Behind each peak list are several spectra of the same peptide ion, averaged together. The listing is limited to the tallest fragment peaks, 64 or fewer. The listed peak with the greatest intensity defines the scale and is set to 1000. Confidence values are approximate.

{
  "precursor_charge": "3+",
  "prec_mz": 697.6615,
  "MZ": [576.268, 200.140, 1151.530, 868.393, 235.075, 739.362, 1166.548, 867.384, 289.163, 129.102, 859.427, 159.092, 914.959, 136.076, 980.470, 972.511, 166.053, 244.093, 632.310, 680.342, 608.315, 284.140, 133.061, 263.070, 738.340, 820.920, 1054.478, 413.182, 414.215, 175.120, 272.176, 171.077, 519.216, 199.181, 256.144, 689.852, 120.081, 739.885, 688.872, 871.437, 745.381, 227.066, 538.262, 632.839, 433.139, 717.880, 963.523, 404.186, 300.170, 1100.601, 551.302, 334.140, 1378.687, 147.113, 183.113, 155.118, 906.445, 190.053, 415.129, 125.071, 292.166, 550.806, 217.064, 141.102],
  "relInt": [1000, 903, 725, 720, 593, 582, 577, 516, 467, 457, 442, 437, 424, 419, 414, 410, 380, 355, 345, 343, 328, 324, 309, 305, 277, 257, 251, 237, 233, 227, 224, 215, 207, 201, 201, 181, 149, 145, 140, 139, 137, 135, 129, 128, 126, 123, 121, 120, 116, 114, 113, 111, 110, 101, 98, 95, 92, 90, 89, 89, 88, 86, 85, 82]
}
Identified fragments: 175.120 -> y1 +R | 289.163 -> y2 +N | 404.186 -> y3 +D | 519.216 -> y4 +D | 632.310 -> y5 +L | 745.381 -> y6 +L | 859.427 -> y7 +N | 972.511 -> y8 +I | 1100.601 -> y9 +K | 550.806 -> y9^2+ | 1378.687 -> y11 +DY | 689.852 -> y11^2+ | 820.920 -> y13^2+ +YV | 871.437 -> y14^2+ +T | 914.959 -> y15^2+ +S | 263.070 -> b2 +N[Deamidated]M[Oxidation] | 906.445 -> y15-NH3^2+ | 433.139 -> b4-H2O | 235.075 -> a2 | 136.076 -> imm(Y) | 551.302 -> y9^2+ M+1
Rank 1: N[Deamidated]M[Oxidation]STYVDYKINLLDDNR
Probability: 99%
Modifications: deamidation on N1 and oxidation on M2
Intensity explained: 30%
Backbone bonds with an ion: 13 of 16
Order not fixed by the main ion series: N1-M2, Y5-V6, D7-Y8

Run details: Material from Escherichia coli was analysed. Method used for fragmentation: HCD.